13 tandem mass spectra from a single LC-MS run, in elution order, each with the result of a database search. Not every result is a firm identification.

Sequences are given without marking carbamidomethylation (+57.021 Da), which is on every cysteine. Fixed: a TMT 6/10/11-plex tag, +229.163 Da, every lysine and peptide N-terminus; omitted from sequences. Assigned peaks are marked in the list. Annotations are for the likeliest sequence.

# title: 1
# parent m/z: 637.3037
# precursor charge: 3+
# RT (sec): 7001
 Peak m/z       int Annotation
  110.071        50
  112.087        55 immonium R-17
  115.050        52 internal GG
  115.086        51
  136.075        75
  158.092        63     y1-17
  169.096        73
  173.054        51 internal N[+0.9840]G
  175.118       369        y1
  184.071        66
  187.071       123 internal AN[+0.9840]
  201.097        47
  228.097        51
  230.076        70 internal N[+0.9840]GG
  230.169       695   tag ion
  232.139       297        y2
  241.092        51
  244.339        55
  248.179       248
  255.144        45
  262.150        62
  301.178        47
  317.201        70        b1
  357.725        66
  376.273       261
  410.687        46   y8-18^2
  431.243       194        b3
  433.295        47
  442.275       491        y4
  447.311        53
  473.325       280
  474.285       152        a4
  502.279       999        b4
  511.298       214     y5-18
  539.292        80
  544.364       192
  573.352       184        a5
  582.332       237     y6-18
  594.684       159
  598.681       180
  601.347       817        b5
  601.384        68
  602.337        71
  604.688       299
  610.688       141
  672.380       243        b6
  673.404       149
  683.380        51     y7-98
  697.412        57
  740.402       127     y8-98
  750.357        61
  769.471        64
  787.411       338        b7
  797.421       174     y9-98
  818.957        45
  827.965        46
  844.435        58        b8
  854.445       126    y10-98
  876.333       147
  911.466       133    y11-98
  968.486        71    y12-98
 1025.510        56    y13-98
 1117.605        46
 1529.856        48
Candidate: SGGAVAN[+0.9840]GGGGGGT[+79.9663]ASPLGR (prob. 90%)

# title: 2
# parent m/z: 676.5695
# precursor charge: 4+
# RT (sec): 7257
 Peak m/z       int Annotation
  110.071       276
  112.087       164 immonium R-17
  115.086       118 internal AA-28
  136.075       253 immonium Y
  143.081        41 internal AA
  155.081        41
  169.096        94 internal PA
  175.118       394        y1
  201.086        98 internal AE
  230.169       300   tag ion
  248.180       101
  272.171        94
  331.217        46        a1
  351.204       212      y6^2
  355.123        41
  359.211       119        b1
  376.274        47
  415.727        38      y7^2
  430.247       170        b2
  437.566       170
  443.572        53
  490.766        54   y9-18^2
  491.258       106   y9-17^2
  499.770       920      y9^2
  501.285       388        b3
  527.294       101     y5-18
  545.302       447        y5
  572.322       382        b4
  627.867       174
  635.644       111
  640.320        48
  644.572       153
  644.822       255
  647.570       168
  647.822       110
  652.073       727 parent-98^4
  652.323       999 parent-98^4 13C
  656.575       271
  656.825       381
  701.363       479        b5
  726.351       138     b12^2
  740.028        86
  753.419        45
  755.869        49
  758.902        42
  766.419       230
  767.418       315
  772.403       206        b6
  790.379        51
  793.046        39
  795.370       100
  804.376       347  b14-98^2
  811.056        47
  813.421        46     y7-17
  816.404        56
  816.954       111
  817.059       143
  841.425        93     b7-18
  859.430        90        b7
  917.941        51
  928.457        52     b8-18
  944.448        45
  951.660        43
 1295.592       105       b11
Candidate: EAAAEASSYADRSS[+79.9663]PAERPSVSR (prob. 85%); else EAAAEASSYADRS[+79.9663]SPAERPSVSR (prob. 10%)

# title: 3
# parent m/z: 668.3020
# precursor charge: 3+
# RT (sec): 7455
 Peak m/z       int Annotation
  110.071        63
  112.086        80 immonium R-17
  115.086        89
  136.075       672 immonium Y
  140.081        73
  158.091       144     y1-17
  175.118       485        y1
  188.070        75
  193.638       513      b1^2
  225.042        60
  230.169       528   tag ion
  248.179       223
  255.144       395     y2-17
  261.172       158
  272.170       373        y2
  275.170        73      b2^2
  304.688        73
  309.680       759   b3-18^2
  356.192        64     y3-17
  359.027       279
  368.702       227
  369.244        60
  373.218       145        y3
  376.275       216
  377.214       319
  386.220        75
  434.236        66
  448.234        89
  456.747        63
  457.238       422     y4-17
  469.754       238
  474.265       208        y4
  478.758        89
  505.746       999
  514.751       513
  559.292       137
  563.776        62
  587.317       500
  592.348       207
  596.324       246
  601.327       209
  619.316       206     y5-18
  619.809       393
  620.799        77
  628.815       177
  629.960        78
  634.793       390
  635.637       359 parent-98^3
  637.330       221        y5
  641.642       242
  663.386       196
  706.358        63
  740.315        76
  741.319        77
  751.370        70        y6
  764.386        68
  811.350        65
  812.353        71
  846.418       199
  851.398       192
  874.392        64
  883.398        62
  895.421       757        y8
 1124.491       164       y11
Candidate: RYSY[+79.9663]GGN[+0.9840]GSNYTTPR (prob. 85%); else RYS[+79.9663]YGGNGSNYTTPR as its M+1 isotope (prob. 5%)

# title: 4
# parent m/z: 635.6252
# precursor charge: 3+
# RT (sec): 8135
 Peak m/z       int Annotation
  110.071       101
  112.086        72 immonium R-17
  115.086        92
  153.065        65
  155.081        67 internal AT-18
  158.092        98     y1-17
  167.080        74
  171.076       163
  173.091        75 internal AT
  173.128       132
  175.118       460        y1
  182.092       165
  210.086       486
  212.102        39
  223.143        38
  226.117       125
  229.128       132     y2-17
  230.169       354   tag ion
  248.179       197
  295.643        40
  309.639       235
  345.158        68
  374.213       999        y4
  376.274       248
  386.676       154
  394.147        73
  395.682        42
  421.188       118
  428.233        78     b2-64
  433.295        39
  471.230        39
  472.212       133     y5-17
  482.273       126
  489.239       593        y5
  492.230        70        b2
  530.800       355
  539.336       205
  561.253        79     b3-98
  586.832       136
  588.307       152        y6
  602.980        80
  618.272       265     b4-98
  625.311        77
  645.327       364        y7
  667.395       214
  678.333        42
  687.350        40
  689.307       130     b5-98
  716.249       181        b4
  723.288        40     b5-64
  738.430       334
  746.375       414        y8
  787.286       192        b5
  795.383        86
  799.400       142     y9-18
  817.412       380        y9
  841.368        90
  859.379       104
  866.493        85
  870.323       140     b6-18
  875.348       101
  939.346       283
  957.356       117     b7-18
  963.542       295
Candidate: M[+15.9949]DS[+79.9663]GATSIATGVN[+0.9840]GAAR (prob. 80%); else something unlisted (prob. 20%)

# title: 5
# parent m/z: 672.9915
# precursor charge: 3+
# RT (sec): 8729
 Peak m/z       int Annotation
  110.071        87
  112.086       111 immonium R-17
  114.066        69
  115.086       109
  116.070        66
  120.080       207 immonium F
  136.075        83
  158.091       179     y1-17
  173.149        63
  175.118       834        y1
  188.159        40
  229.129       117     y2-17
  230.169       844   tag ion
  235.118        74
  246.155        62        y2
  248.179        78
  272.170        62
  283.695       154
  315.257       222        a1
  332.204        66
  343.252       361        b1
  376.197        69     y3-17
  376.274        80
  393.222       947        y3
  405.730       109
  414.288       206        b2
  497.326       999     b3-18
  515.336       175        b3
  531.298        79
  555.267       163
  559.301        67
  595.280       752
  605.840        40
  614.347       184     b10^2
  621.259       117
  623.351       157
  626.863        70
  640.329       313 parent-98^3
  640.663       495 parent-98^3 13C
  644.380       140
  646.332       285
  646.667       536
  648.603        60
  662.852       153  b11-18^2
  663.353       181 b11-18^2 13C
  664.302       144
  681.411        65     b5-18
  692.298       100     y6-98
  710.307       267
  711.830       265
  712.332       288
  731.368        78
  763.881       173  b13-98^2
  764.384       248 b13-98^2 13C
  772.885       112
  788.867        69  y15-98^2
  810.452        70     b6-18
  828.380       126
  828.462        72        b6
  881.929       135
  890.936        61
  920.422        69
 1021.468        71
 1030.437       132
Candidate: LATPSEATARN[+0.9840]S[+79.9663]DFAR (prob. 80%); else something unlisted (prob. 20%)

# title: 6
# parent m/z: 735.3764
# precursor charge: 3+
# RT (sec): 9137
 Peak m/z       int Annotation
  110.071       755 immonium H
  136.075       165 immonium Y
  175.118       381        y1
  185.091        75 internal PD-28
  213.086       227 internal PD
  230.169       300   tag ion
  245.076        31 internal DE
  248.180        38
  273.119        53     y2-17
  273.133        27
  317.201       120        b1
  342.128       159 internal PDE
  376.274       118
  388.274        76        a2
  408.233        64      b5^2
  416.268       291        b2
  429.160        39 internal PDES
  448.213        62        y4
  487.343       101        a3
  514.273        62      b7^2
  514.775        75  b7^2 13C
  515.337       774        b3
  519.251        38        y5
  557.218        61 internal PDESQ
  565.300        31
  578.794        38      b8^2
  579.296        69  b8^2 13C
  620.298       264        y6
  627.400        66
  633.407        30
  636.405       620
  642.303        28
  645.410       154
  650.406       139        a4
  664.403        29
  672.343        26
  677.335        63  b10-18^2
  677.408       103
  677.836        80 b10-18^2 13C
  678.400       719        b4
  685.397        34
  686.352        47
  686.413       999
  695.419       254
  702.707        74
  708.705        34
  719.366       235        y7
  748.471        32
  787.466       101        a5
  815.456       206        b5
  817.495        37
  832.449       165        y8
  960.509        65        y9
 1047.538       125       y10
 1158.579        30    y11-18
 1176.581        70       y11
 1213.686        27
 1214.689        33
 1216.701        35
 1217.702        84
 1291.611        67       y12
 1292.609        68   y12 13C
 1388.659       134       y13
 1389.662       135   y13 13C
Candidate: SVVYHPDESQLVTAGTDR as its M+1 isotope (prob. 99%)

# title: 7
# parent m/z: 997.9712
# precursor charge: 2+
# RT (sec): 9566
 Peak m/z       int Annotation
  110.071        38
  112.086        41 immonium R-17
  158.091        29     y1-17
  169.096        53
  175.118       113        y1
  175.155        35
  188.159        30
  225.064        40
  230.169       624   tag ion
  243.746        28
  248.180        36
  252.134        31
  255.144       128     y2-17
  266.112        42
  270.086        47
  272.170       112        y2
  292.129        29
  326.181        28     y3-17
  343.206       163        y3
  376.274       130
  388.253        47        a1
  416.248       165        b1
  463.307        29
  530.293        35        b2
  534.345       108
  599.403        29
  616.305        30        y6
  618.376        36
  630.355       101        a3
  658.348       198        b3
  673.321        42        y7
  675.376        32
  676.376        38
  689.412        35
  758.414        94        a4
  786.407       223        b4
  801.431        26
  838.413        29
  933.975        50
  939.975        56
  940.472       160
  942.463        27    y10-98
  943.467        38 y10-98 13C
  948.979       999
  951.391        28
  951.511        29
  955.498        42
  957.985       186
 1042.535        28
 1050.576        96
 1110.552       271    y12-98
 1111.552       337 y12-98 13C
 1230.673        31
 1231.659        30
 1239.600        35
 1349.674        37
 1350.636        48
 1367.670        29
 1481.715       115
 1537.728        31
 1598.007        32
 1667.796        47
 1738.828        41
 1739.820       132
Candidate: WNQQPAS[+79.9663]LSGSGEAPR as its M+1 isotope (prob. 65%); else WNQQPASLS[+79.9663]GSGEAPR as its M+1 isotope (prob. 35%)

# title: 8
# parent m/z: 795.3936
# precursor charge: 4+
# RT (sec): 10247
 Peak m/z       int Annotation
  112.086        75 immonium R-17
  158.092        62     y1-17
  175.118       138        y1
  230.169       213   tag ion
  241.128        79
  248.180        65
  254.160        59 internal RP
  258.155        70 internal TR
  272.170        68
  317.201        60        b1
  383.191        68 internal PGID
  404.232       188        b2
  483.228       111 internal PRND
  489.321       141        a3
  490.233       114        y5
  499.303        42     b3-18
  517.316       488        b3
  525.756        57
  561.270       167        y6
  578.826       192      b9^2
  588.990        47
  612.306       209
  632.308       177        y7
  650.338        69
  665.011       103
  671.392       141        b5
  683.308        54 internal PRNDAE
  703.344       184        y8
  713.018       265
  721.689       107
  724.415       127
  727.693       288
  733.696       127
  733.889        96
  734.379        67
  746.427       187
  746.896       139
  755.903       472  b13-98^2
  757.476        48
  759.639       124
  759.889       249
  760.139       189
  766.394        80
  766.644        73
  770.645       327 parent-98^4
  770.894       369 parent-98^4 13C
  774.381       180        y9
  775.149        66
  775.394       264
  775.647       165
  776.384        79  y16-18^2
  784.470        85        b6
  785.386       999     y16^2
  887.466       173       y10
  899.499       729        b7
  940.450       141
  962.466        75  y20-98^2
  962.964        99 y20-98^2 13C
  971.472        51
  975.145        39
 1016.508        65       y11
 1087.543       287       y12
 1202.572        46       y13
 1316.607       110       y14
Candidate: SSLPGIDTRPSTS[+79.9663]PRNDAELAAAAGGNSR as its M+1 isotope (prob. 98%)

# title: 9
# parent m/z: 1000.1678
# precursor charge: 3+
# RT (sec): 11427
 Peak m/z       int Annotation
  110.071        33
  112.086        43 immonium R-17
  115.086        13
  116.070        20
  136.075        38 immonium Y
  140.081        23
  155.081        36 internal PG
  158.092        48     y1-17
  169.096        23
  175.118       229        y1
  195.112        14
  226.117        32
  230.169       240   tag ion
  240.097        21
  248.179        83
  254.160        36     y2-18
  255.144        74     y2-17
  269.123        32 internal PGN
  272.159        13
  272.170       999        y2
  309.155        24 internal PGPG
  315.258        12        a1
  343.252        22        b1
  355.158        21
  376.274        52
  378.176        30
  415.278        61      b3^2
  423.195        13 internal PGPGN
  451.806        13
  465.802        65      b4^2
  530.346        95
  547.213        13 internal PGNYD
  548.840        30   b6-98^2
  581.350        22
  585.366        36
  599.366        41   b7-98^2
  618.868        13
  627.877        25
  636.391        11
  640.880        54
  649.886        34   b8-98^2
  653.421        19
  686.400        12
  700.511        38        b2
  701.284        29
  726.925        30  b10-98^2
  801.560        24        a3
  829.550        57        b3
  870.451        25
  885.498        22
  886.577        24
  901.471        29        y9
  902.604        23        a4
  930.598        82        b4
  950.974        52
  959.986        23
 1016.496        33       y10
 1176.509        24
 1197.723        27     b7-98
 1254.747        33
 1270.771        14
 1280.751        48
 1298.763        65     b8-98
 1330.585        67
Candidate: LKETPS[+79.9663]TTPGPGNYDAGLSSVDPR as its M+1 isotope (prob. 50%); else LKETPS[+79.9663]TTPGPGN[+0.9840]YDAGLSSVDPR (prob. 40%)

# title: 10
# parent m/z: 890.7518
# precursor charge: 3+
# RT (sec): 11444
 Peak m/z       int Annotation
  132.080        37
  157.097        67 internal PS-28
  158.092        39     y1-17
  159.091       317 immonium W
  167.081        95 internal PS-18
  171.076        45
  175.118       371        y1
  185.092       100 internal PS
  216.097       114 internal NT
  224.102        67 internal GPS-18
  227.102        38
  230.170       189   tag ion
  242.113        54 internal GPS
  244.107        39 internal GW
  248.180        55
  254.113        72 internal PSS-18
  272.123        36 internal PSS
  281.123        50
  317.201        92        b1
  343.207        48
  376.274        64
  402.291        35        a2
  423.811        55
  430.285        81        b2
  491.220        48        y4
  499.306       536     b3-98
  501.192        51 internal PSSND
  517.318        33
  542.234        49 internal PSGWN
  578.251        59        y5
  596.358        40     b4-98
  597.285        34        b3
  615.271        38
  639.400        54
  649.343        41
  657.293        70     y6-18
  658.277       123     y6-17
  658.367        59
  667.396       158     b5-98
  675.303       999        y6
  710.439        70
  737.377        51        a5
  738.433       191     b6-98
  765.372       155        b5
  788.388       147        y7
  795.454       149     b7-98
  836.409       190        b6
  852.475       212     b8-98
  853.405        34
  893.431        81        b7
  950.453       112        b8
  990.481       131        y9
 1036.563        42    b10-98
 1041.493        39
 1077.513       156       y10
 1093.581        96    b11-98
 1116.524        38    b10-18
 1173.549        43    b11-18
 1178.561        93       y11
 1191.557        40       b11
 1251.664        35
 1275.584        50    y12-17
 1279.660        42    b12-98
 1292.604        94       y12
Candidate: SLS[+79.9663]PAAGGPSGWNTSTTLPSSNDR as its M+1 isotope (prob. 99%)

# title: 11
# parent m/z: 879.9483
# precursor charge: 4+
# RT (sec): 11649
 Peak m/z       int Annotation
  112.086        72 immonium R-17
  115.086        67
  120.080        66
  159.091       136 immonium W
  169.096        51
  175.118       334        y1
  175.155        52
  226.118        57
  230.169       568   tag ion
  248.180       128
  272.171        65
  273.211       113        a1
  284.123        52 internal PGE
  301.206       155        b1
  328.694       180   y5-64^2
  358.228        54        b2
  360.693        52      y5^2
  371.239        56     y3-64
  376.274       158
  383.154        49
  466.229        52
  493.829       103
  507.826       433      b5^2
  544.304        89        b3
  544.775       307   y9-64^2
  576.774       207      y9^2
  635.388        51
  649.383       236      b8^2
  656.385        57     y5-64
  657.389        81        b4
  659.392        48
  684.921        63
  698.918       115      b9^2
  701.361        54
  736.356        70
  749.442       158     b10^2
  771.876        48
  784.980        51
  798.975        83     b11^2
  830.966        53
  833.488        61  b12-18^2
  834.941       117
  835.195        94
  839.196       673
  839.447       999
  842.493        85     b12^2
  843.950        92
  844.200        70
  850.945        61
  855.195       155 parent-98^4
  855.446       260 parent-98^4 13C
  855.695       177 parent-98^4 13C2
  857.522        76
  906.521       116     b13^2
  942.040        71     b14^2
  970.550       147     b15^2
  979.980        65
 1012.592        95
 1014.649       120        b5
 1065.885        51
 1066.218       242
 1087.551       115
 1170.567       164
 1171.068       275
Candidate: AGWLKPGEVTVSQAGWAS[+79.9663]PGYDRELM[+15.9949]R as its M+1 isotope (prob. 90%); else AGWLKPGEVTVSQAGWASPGY[+79.9663]DRELM[+15.9949]R as its M+1 isotope (prob. 5%)

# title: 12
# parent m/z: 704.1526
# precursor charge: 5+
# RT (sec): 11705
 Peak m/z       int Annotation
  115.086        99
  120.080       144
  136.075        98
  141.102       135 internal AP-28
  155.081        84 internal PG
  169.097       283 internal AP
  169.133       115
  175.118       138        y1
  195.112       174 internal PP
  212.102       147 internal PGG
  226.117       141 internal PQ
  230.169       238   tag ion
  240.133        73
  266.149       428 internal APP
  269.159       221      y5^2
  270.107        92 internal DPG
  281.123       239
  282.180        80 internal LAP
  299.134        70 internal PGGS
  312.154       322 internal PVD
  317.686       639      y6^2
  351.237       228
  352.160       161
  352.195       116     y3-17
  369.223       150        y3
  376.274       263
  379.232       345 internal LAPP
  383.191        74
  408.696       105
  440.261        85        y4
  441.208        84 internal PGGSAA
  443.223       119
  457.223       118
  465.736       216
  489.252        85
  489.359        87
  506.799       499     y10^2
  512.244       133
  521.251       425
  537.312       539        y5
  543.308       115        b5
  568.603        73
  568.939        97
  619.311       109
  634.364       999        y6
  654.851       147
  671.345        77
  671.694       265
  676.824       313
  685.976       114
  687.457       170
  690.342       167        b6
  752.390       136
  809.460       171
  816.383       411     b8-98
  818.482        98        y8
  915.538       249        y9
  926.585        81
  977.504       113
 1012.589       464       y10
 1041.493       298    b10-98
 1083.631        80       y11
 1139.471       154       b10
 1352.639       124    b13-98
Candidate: AAGGGM[+15.9949]GS[+79.9663]PQPVDPGGSAAAAASELAPPALPPAPPR as its M+1 isotope (prob. 90%)

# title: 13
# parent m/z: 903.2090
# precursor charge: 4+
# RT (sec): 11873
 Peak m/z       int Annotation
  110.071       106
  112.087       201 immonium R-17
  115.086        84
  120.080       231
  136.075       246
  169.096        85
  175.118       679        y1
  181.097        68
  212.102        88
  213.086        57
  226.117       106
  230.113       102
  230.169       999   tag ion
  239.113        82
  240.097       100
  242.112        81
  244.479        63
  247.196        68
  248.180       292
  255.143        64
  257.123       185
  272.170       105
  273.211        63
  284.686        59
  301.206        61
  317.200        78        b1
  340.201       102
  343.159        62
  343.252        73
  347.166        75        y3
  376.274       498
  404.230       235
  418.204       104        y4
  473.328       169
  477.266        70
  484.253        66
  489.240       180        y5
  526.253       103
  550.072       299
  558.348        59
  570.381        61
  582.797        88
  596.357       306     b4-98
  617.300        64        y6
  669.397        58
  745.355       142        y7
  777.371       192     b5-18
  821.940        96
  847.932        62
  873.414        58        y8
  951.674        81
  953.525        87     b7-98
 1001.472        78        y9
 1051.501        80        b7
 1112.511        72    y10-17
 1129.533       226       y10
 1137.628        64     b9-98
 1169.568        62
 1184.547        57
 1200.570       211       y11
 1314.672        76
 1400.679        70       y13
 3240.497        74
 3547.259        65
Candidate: SPS[+79.9663]LTQQLAATQQSLTATASLAQQQQQAAGDR as its M+2 isotope (prob. 80%); else something unlisted (prob. 20%)

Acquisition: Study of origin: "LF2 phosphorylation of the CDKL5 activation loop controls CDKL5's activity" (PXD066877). The biological material was derived from Chlamydomonas reinhardtii. Digestion: trypsin. Ion dissociation was performed by HCD.